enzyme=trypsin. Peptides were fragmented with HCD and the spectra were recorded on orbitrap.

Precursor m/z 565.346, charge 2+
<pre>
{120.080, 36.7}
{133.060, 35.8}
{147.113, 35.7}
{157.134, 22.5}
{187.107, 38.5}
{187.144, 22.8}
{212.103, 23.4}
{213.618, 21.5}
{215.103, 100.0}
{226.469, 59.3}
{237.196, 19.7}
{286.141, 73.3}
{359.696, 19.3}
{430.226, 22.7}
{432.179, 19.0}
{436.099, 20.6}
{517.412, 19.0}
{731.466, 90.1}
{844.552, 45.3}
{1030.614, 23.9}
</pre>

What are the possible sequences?
VDALGVTTLLK
P(correct): 99%

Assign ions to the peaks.
y1 147.113, y7 731.466, y8 844.552, y10 1030.614, b2 215.103, b3 286.141, a2 187.107

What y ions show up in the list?
y1, y7, y8 and y10.